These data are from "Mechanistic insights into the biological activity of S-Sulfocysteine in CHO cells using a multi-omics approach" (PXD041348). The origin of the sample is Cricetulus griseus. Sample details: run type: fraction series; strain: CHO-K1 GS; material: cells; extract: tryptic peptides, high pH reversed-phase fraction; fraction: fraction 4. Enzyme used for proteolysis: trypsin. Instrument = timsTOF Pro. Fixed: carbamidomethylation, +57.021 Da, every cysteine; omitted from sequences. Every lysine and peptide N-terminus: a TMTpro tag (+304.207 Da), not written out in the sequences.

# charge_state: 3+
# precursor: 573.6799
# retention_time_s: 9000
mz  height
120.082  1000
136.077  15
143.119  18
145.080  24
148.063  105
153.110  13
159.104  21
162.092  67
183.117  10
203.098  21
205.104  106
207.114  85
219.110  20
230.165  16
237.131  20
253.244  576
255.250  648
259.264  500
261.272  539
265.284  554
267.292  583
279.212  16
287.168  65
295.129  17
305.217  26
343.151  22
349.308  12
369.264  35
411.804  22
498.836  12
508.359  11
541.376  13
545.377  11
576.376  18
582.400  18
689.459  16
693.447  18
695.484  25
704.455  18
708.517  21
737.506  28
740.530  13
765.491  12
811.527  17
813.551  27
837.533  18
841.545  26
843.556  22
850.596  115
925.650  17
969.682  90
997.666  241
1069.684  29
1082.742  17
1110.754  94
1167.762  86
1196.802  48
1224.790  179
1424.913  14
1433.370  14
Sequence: KLFIGGLSFE
Estimated confidence: 0.99
Modified residues: only the fixed ones
Elemental formula: C70[13C]14H133N13[15N]4O20
Theoretical neutral mass: 1718.0264 Da
Order not shown by the fragments: L7-S8
What each peak is: 120.082 [F immonium] | 997.666 [b3] | 1224.790 [b6] | 850.596 [b2] | 148.063 [y1] | 1110.754 [b4] | 969.682 [a3] | 1167.762 [b5] | 1196.802 [a6] | 369.264 [b1^2] | 737.506 [b1] | 704.455 [b8-17^2] | 295.129 [y2] | 1424.913 [b8]